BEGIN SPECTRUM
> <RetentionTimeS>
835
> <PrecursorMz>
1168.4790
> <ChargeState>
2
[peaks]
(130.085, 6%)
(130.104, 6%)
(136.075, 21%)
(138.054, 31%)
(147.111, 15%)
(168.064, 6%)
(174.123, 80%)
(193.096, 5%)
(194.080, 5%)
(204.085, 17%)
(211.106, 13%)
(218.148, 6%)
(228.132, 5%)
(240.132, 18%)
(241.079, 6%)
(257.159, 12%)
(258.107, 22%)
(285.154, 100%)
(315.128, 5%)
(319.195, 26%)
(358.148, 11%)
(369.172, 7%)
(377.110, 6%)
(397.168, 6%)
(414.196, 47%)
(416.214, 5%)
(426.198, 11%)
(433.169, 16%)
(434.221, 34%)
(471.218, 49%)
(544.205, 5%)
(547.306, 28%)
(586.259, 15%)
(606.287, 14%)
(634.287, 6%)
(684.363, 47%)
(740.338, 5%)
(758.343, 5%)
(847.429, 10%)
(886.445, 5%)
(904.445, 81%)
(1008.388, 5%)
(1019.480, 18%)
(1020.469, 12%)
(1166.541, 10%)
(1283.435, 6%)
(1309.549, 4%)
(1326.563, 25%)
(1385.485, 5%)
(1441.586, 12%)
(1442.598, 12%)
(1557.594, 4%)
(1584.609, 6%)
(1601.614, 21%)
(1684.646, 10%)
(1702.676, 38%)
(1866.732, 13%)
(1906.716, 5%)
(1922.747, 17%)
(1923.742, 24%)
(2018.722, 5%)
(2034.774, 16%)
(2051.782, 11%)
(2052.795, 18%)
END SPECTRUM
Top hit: (+57.02)-VQEGYTC(+57.02)DC(+57.02)FDGYHLDTAK
Confidence: moderate
Fragment annotation:
mz,ion
130.085,y1-NH3
136.075,Imm-Y
147.111,y1
218.148,y2
257.159,a2
258.107,int. QE
285.154,b2
315.128,int. QEG
319.195,y3
358.148,int. GYH
377.110,int. TC(+57.02)D
397.168,b3-NH3
414.196,b3
416.214,y4-H2O
434.221,y4
471.218,b4
547.306,y5
606.287,a5
634.287,b5
684.363,y6
847.429,y7
886.445,y8-H2O
904.445,y8
1019.480,y9
1166.541,y10
1309.549,y11-NH3
1326.563,y11
1441.586,y12
1442.598,y12 isotope
1584.609,y13-NH3
1601.614,y13
1684.646,y14-H2O
1702.676,y14
1922.747,y16
1923.742,y16 isotope
2034.774,y17-NH3
2051.782,y17
2052.795,y17 isotope

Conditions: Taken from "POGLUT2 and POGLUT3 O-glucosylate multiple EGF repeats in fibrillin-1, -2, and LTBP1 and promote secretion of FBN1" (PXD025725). The sample was sourced from Homo sapiens. Sample conditions: strain: HEK293T; material: recombinant protein purified from conditioned medium; genotype: wild type; protein: LTBP1. The digesting enzyme was trypsin. Precursors were fragmented using HCD; instrument: Q Exactive.